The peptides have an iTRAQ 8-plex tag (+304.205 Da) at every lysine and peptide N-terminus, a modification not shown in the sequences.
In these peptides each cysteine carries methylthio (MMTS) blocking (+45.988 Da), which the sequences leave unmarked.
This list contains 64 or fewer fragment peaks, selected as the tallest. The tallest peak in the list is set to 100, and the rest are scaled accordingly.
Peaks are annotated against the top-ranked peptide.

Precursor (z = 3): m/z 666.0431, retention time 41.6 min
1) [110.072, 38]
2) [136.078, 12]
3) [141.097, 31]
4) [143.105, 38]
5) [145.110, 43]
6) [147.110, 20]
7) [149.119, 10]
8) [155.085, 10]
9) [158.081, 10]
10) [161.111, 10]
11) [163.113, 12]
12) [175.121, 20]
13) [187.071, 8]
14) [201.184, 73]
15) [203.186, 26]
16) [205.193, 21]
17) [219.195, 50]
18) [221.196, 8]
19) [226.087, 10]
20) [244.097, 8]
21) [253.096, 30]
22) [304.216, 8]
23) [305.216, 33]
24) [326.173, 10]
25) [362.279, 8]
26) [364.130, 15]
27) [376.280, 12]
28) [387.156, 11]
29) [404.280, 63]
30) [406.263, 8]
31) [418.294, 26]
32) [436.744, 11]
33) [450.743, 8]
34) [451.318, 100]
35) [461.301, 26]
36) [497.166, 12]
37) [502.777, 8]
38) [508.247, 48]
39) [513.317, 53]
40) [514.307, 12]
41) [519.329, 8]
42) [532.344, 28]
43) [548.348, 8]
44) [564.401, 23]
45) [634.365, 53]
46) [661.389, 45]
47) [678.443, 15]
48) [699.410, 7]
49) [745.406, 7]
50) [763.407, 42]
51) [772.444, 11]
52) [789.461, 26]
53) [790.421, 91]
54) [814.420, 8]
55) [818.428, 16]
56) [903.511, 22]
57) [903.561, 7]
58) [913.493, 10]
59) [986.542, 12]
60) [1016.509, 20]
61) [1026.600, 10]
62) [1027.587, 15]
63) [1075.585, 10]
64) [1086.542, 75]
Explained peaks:
451.32  y1
564.40  y2
678.44  y3
404.28  b1
461.30  b2
532.34  b3
661.39  b4
790.42  b5
903.51  b6
1075.59  b8
986.54  b7-H2O
376.28  a1
Shortlist:
1) VGAEELTADQNLK, very high, 99%
Mods: only the fixed ones | Theoretical neutral mass: 1995.1098 Da | Precursor error: -1.2 ppm | Intensity explained: 29% | Bonds covered: 10 of 12 | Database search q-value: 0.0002 | Source protein: Ribosomal RNA processing protein 1 homolog A (RRP1, P56182) | Taxon: Homo sapiens | Residues the ladder does not order: T7-A8, D9-Q10

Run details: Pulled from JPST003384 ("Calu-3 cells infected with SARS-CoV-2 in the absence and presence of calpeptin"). Sample organism: Homo sapiens. The sample: strain: Calu-3; material: cells. Proteins were cut into peptides with trypsin. Acquisition instrument: TripleTOF 5600.